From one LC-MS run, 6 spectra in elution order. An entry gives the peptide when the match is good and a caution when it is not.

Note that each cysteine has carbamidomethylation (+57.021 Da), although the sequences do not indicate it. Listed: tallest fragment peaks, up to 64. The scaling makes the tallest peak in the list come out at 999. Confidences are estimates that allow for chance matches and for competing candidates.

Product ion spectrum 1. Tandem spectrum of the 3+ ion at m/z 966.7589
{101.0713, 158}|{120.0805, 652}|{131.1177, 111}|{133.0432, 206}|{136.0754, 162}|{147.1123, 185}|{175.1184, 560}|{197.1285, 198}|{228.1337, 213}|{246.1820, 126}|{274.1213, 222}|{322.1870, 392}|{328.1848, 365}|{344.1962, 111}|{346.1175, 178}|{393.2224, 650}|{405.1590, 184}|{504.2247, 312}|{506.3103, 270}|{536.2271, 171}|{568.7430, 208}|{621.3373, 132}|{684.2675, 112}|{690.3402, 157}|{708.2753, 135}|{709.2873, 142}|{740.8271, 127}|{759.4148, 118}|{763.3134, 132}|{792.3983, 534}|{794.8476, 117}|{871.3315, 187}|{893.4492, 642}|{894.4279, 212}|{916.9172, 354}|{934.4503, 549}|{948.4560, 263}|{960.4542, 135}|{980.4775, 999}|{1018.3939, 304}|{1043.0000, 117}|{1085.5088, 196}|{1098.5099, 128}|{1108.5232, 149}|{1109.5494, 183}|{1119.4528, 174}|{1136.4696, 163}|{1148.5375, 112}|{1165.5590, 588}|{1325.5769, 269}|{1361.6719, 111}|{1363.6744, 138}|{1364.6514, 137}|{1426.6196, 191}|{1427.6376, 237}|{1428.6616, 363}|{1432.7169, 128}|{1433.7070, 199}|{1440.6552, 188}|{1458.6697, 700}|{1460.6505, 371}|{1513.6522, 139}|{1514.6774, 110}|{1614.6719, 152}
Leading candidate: LCGNTYANGNAFTSTCGQSTGNDIAFR at M+1 (prob. 0.99)
Modified residues: only the fixed ones
Molecular formula: C119H181N37O44S2
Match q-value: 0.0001
Organism: Marchantia polymorpha
Annotated peaks:
{101.0713, 158} <imm Q>|{120.0805, 652} <imm F>|{131.1177, 111} <unknown>|{133.0432, 206} <imm C(cam)>|{136.0754, 162} <imm Y>|{147.1123, 185} <unknown>|{175.1184, 560} <y1>|{197.1285, 198} <unknown>|{228.1337, 213} <unknown>|{246.1820, 126} <unknown>|{274.1213, 222} <b2>|{322.1870, 392} <y2>|{328.1848, 365} <unknown>|{344.1962, 111} <unknown>|{346.1175, 178} <int(CGQ)>|{393.2224, 650} <y3>|{405.1590, 184} <unknown>|{504.2247, 312} <unknown>|{506.3103, 270} <y4>|{536.2271, 171} <unknown>|{568.7430, 208} <unknown>|{621.3373, 132} <y5>|{684.2675, 112} <unknown>|{690.3402, 157} <unknown>|{708.2753, 135} <unknown>|{709.2873, 142} <b6>|{740.8271, 127} <unknown>|{759.4148, 118} <unknown>|{763.3134, 132} <b7-NH3>|{792.3983, 534} <y7>|{794.8476, 117} <unknown>|{871.3315, 187} <unknown>|{893.4492, 642} <y8>|{894.4279, 212} <unknown>|{916.9172, 354} <y17++>|{934.4503, 549} <unknown>|{948.4560, 263} <unknown>|{960.4542, 135} <unknown>|{980.4775, 999} <y9>|{1018.3939, 304} <unknown>|{1043.0000, 117} <unknown>|{1085.5088, 196} <unknown>|{1098.5099, 128} <unknown>|{1108.5232, 149} <y10>|{1109.5494, 183} <unknown>|{1119.4528, 174} <b11-NH3>|{1136.4696, 163} <b11>|{1148.5375, 112} <y11-NH3>|{1165.5590, 588} <y11>|{1325.5769, 269} <y12>|{1361.6719, 111} <unknown>|{1363.6744, 138} <unknown>|{1364.6514, 137} <unknown>|{1426.6196, 191} <y13>|{1427.6376, 237} <unknown>|{1428.6616, 363} <unknown>|{1432.7169, 128} <unknown>|{1433.7070, 199} <unknown>|{1440.6552, 188} <unknown>|{1458.6697, 700} <unknown>|{1460.6505, 371} <unknown>|{1513.6522, 139} <y14>|{1514.6774, 110} <unknown>|{1614.6719, 152} <unknown>

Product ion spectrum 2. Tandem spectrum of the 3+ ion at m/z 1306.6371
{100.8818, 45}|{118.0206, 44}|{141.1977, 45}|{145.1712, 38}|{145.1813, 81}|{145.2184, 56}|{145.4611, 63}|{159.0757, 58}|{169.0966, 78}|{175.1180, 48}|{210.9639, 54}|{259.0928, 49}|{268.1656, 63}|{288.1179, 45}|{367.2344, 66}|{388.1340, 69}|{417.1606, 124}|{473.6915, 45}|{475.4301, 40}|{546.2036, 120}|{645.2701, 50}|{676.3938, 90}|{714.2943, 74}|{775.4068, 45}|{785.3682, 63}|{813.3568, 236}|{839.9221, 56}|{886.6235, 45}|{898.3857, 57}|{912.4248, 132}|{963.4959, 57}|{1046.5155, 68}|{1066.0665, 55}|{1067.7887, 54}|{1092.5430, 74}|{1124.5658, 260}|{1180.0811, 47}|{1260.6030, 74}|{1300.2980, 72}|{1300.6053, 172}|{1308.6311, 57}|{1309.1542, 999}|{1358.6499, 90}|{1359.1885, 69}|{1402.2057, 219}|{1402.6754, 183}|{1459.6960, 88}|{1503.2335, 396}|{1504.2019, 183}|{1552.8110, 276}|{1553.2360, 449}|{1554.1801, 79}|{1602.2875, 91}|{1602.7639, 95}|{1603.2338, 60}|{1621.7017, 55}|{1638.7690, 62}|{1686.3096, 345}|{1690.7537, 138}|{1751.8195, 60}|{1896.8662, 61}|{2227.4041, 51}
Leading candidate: SAEEEPAVVSDSVPPTTEAARDEIKTDETADVTTLSR at M+1 (prob. 0.99)
Modified residues: none
Molecular formula: C162H266N44O68
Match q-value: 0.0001
Organism: Marchantia polymorpha
Annotated peaks:
{100.8818, 45} <unknown>|{118.0206, 44} <unknown>|{141.1977, 45} <unknown>|{145.1712, 38} <unknown>|{145.1813, 81} <unknown>|{145.2184, 56} <unknown>|{145.4611, 63} <unknown>|{159.0757, 58} <b2>|{169.0966, 78} <int(PA)>|{175.1180, 48} <y1>|{210.9639, 54} <unknown>|{259.0928, 49} <int(EE)>|{268.1656, 63} <int(PAV)>|{288.1179, 45} <b3>|{367.2344, 66} <int(PAVV)>|{388.1340, 69} <int(EEE)>|{417.1606, 124} <b4>|{473.6915, 45} <unknown>|{475.4301, 40} <unknown>|{546.2036, 120} <b5>|{645.2701, 50} <unknown>|{676.3938, 90} <y6>|{714.2943, 74} <b7>|{775.4068, 45} <y14++>|{785.3682, 63} <a8>|{813.3568, 236} <b8>|{839.9221, 56} <y15++>|{886.6235, 45} <unknown>|{898.3857, 57} <unknown>|{912.4248, 132} <b9>|{963.4959, 57} <y9>|{1046.5155, 68} <y19++>|{1066.0665, 55} <unknown>|{1067.7887, 54} <unknown>|{1092.5430, 74} <y10>|{1124.5658, 260} <unknown>|{1180.0811, 47} <unknown>|{1260.6030, 74} <y23++>|{1300.2980, 72} <precursor-H2O+++>|{1300.6053, 172} <b13>|{1308.6311, 57} <y12>|{1309.1542, 999} <y24++>|{1358.6499, 90} <unknown>|{1359.1885, 69} <unknown>|{1402.2057, 219} <y26++>|{1402.6754, 183} <unknown>|{1459.6960, 88} <y27++>|{1503.2335, 396} <y28++>|{1504.2019, 183} <unknown>|{1552.8110, 276} <unknown>|{1553.2360, 449} <unknown>|{1554.1801, 79} <unknown>|{1602.2875, 91} <y30++>|{1602.7639, 95} <unknown>|{1603.2338, 60} <unknown>|{1621.7017, 55} <unknown>|{1638.7690, 62} <unknown>|{1686.3096, 345} <unknown>|{1690.7537, 138} <unknown>|{1751.8195, 60} <unknown>|{1896.8662, 61} <b19>|{2227.4041, 51} <unknown>

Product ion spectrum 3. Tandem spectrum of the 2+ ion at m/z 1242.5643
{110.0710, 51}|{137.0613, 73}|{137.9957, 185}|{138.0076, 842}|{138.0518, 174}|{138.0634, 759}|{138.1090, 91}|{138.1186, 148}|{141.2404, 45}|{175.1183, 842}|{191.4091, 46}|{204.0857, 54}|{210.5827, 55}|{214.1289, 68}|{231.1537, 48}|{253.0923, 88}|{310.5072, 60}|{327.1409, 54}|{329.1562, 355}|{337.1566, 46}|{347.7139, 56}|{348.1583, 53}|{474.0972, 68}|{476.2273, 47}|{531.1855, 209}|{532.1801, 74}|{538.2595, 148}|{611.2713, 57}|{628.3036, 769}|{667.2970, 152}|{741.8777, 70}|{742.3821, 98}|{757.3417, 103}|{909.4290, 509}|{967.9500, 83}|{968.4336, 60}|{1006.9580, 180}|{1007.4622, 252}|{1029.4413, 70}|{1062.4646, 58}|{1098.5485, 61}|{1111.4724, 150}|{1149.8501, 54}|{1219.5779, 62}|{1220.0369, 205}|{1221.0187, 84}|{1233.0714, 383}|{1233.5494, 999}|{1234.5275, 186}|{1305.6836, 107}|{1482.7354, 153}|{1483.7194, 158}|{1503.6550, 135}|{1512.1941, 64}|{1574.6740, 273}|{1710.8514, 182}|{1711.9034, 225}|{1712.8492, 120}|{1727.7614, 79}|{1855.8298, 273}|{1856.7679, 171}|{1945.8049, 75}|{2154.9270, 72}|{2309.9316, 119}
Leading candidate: RGDLADENSALTESDIEETFDR at M+1 (prob. 0.90)
Modified residues: none
Molecular formula: C101H159N29O44
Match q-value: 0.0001
Organism: Marchantia polymorpha
Annotated peaks:
{110.0710, 51} <unknown>|{137.0613, 73} <unknown>|{137.9957, 185} <unknown>|{138.0076, 842} <unknown>|{138.0518, 174} <unknown>|{138.0634, 759} <unknown>|{138.1090, 91} <unknown>|{138.1186, 148} <unknown>|{141.2404, 45} <unknown>|{175.1183, 842} <y1>|{191.4091, 46} <unknown>|{204.0857, 54} <unknown>|{210.5827, 55} <unknown>|{214.1289, 68} <b2>|{231.1537, 48} <unknown>|{253.0923, 88} <unknown>|{310.5072, 60} <unknown>|{327.1409, 54} <unknown>|{329.1562, 355} <b3>|{337.1566, 46} <unknown>|{347.7139, 56} <unknown>|{348.1583, 53} <unknown>|{474.0972, 68} <unknown>|{476.2273, 47} <unknown>|{531.1855, 209} <unknown>|{532.1801, 74} <unknown>|{538.2595, 148} <y4>|{611.2713, 57} <b6-NH3>|{628.3036, 769} <b6>|{667.2970, 152} <y5>|{741.8777, 70} <unknown>|{742.3821, 98} <unknown>|{757.3417, 103} <b7>|{909.4290, 509} <y7>|{967.9500, 83} <unknown>|{968.4336, 60} <unknown>|{1006.9580, 180} <unknown>|{1007.4622, 252} <unknown>|{1029.4413, 70} <b10>|{1062.4646, 58} <unknown>|{1098.5485, 61} <unknown>|{1111.4724, 150} <y9>|{1149.8501, 54} <unknown>|{1219.5779, 62} <unknown>|{1220.0369, 205} <unknown>|{1221.0187, 84} <unknown>|{1233.0714, 383} <precursor-H2O++>|{1233.5494, 999} <precursor-NH3++>|{1234.5275, 186} <unknown>|{1305.6836, 107} <unknown>|{1482.7354, 153} <unknown>|{1483.7194, 158} <unknown>|{1503.6550, 135} <unknown>|{1512.1941, 64} <unknown>|{1574.6740, 273} <b15>|{1710.8514, 182} <unknown>|{1711.9034, 225} <unknown>|{1712.8492, 120} <unknown>|{1727.7614, 79} <unknown>|{1855.8298, 273} <y16>|{1856.7679, 171} <unknown>|{1945.8049, 75} <unknown>|{2154.9270, 72} <y19>|{2309.9316, 119} <unknown>

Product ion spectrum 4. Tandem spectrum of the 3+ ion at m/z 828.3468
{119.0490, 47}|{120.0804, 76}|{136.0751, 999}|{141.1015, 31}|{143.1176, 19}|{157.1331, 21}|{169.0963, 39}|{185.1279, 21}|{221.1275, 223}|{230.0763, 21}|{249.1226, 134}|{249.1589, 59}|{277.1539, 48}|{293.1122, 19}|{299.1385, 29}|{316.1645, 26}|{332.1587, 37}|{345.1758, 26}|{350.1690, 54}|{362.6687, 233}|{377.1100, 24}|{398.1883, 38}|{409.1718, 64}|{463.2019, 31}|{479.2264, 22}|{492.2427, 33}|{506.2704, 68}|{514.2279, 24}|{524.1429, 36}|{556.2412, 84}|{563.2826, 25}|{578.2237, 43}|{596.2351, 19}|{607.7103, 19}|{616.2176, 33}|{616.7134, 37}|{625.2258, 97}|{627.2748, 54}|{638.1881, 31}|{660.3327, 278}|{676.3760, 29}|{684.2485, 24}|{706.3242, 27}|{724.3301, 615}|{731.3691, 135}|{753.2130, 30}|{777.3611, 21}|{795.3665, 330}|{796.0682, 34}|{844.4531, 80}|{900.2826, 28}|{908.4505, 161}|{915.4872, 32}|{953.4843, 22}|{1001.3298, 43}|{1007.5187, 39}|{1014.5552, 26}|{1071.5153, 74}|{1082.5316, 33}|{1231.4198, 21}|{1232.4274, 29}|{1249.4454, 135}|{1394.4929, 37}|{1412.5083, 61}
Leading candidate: TFTFDNM(+31.99)MNDYYIAPAFM(+15.99)DK (prob. 0.45); or TFTFDNMM(+31.99)NDYYIAPAFM(+15.99)DK (prob. 0.40)
Positional isomers that this scan does not fully resolve.
Annotated peaks (first sequence):
{119.0490, 47} <unknown>|{120.0804, 76} <imm F>|{136.0751, 999} <imm Y>|{141.1015, 31} <int(AP-CO)>|{143.1176, 19} <unknown>|{157.1331, 21} <int(IA-CO)>|{169.0963, 39} <int(AP)>|{185.1279, 21} <int(IA)>|{221.1275, 223} <a2>|{230.0763, 21} <int(DN)>|{249.1226, 134} <b2>|{249.1589, 59} <int(YI-CO)>|{277.1539, 48} <int(YI)>|{293.1122, 19} <unknown>|{299.1385, 29} <unknown>|{316.1645, 26} <int(PAF)>|{332.1587, 37} <b3-H2O>|{345.1758, 26} <y3-CH4SO>|{350.1690, 54} <b3>|{362.6687, 233} <y6++>|{377.1100, 24} <unknown>|{398.1883, 38} <y7++>|{409.1718, 64} <y3>|{463.2019, 31} <int(PAFM(+15.99))>|{479.2264, 22} <b4-H2O>|{492.2427, 33} <y4-CH4SO>|{506.2704, 68} <unknown>|{514.2279, 24} <unknown>|{524.1429, 36} <int(DNM(+31.99)M)>|{556.2412, 84} <y4>|{563.2826, 25} <y5-CH4SO>|{578.2237, 43} <int(PAFM(+15.99)D)>|{596.2351, 19} <unknown>|{607.7103, 19} <unknown>|{616.2176, 33} <unknown>|{616.7134, 37} <unknown>|{625.2258, 97} <unknown>|{627.2748, 54} <y5>|{638.1881, 31} <unknown>|{660.3327, 278} <y6-CH4SO>|{676.3760, 29} <unknown>|{684.2485, 24} <unknown>|{706.3242, 27} <y6-H2O>|{724.3301, 615} <y6>|{731.3691, 135} <y7-CH4SO>|{753.2130, 30} <unknown>|{777.3611, 21} <y7-H2O>|{795.3665, 330} <y7>|{796.0682, 34} <unknown>|{844.4531, 80} <y8-CH4SO>|{900.2826, 28} <unknown>|{908.4505, 161} <y8>|{915.4872, 32} <unknown>|{953.4843, 22} <unknown>|{1001.3298, 43} <unknown>|{1007.5187, 39} <y9-CH4SO>|{1014.5552, 26} <unknown>|{1071.5153, 74} <y9>|{1082.5316, 33} <unknown>|{1231.4198, 21} <unknown>|{1232.4274, 29} <b10-NH3>|{1249.4454, 135} <b10>|{1394.4929, 37} <b11-H2O>|{1412.5083, 61} <b11>

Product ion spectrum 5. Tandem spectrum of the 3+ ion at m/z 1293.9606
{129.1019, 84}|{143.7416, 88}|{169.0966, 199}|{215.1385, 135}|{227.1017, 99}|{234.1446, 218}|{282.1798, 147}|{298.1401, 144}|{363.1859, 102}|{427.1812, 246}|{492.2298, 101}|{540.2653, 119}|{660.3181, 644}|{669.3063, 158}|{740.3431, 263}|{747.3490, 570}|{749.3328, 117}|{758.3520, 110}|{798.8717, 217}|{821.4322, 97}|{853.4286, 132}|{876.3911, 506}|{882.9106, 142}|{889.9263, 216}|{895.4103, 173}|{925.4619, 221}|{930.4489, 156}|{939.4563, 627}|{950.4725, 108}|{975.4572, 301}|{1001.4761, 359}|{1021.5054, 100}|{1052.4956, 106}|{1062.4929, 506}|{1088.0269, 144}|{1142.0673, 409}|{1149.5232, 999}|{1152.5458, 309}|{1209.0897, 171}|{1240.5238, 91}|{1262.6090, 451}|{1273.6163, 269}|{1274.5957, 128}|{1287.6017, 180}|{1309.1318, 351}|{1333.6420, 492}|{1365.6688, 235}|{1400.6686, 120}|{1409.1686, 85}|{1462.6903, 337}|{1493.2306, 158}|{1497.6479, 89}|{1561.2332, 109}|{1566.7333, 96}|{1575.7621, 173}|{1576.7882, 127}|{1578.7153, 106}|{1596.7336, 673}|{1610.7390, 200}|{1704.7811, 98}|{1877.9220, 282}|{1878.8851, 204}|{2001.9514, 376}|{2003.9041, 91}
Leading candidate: ELTADEVHSEEKEVPALPEAELEALSSVESPAEESK at M+1 (prob. 0.99)
Modified residues: none
Molecular formula: C165H264N40O67
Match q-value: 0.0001
Organism: Marchantia polymorpha
Annotated peaks:
{129.1019, 84} <y1-H2O>|{143.7416, 88} <unknown>|{169.0966, 199} <int(PA)>|{215.1385, 135} <a2>|{227.1017, 99} <int(PE)>|{234.1446, 218} <y2>|{282.1798, 147} <int(PAL)>|{298.1401, 144} <int(PEA)>|{363.1859, 102} <y3>|{427.1812, 246} <int(PEAE)>|{492.2298, 101} <y4>|{540.2653, 119} <int(PEAEL)>|{660.3181, 644} <y6>|{669.3063, 158} <int(PEAELE)>|{740.3431, 263} <b7-H2O>|{747.3490, 570} <y7>|{749.3328, 117} <b13++>|{758.3520, 110} <b7>|{798.8717, 217} <b14++>|{821.4322, 97} <unknown>|{853.4286, 132} <unknown>|{876.3911, 506} <y8>|{882.9106, 142} <b16++>|{889.9263, 216} <unknown>|{895.4103, 173} <b8>|{925.4619, 221} <unknown>|{930.4489, 156} <b17-H2O++>|{939.4563, 627} <b17++>|{950.4725, 108} <unknown>|{975.4572, 301} <y9>|{1001.4761, 359} <y19++>|{1021.5054, 100} <unknown>|{1052.4956, 106} <b19++>|{1062.4929, 506} <y10>|{1088.0269, 144} <b20++>|{1142.0673, 409} <y22++>|{1149.5232, 999} <y11>|{1152.5458, 309} <b21++>|{1209.0897, 171} <b22++>|{1240.5238, 91} <b11>|{1262.6090, 451} <y12>|{1273.6163, 269} <b23++>|{1274.5957, 128} <unknown>|{1287.6017, 180} <precursor-H2O+++>|{1309.1318, 351} <b24++>|{1333.6420, 492} <y13>|{1365.6688, 235} <b25++>|{1400.6686, 120} <b26-NH3++>|{1409.1686, 85} <b26++>|{1462.6903, 337} <y14>|{1493.2306, 158} <b28-H2O++>|{1497.6479, 89} <b13>|{1561.2332, 109} <y29++>|{1566.7333, 96} <b29++>|{1575.7621, 173} <y15>|{1576.7882, 127} <unknown>|{1578.7153, 106} <b14-H2O>|{1596.7336, 673} <b14>|{1610.7390, 200} <unknown>|{1704.7811, 98} <unknown>|{1877.9220, 282} <b17>|{1878.8851, 204} <unknown>|{2001.9514, 376} <y19>|{2003.9041, 91} <unknown>

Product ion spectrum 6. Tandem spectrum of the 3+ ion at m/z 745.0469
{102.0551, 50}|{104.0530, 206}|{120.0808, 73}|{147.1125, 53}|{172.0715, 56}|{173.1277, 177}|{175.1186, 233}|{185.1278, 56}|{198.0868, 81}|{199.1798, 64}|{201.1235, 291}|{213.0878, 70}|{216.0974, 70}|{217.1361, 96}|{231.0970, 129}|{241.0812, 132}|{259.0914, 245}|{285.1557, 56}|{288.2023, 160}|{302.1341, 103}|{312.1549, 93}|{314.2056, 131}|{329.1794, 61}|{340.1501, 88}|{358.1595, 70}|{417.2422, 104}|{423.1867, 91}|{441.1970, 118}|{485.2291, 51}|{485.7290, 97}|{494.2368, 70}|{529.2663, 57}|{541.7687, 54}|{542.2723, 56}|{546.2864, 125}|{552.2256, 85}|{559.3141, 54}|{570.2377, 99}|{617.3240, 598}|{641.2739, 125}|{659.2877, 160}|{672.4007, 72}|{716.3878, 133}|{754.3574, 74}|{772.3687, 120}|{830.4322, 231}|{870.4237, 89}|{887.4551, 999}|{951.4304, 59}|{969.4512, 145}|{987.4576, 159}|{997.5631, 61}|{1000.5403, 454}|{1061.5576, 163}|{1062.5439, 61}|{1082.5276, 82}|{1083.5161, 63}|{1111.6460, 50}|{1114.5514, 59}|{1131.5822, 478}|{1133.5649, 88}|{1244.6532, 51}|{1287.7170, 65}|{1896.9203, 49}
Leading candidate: EEVTEAINTLMIGNVAEELR at M+2 (prob. 0.99)
Modified residues: none
Molecular formula: C94H159N25O35S
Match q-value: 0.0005
Organism: Marchantia polymorpha
Annotated peaks:
{102.0551, 50} <a1>|{104.0530, 206} <imm M>|{120.0808, 73} <unknown>|{147.1125, 53} <unknown>|{172.0715, 56} <int(GN)>|{173.1277, 177} <int(VT-CO)>|{175.1186, 233} <y1>|{185.1278, 56} <int(AI)>|{198.0868, 81} <int(NT-H2O)>|{199.1798, 64} <unknown>|{201.1235, 291} <int(VT)>|{213.0878, 70} <unknown>|{216.0974, 70} <int(NT)>|{217.1361, 96} <unknown>|{231.0970, 129} <a2>|{241.0812, 132} <b2-H2O>|{259.0914, 245} <b2>|{285.1557, 56} <int(IGN)>|{288.2023, 160} <y2>|{302.1341, 103} <int(TEA)>|{312.1549, 93} <unknown>|{314.2056, 131} <unknown>|{329.1794, 61} <int(INT)>|{340.1501, 88} <b3-H2O>|{358.1595, 70} <b3>|{417.2422, 104} <y3>|{423.1867, 91} <unknown>|{441.1970, 118} <b4-H2O>|{485.2291, 51} <unknown>|{485.7290, 97} <unknown>|{494.2368, 70} <unknown>|{529.2663, 57} <y4-NH3>|{541.7687, 54} <unknown>|{542.2723, 56} <unknown>|{546.2864, 125} <y4>|{552.2256, 85} <unknown>|{559.3141, 54} <unknown>|{570.2377, 99} <b5-H2O>|{617.3240, 598} <y5>|{641.2739, 125} <b6-H2O>|{659.2877, 160} <b6>|{672.4007, 72} <unknown>|{716.3878, 133} <y6>|{754.3574, 74} <b7-H2O>|{772.3687, 120} <b7>|{830.4322, 231} <y7>|{870.4237, 89} <y8-NH3>|{887.4551, 999} <y8>|{951.4304, 59} <unknown>|{969.4512, 145} <b9-H2O>|{987.4576, 159} <b9>|{997.5631, 61} <unknown>|{1000.5403, 454} <y9>|{1061.5576, 163} <unknown>|{1062.5439, 61} <unknown>|{1082.5276, 82} <b10-H2O>|{1083.5161, 63} <b10-NH3>|{1111.6460, 50} <unknown>|{1114.5514, 59} <y10-NH3>|{1131.5822, 478} <y10>|{1133.5649, 88} <unknown>|{1244.6532, 51} <y11>|{1287.7170, 65} <unknown>|{1896.9203, 49} <unknown>

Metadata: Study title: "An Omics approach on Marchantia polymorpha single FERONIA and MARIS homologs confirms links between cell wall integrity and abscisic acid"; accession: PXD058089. Origin (species): Marchantia polymorpha. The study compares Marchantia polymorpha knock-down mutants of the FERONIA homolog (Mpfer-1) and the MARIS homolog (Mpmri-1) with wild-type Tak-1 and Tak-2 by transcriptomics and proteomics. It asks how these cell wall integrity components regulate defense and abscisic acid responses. Recorded for this sample: run type: fraction series; material: thallus with rhizoids; pooled conditions: Tak-1, Tak-2, Mpfer-1, Mpmri-1; extract: strong cation exchange fractionation; fraction: SCX fraction 6. Proteolytic enzyme: trypsin. Spectra were recorded on Q Exactive Plus using HCD fragmentation.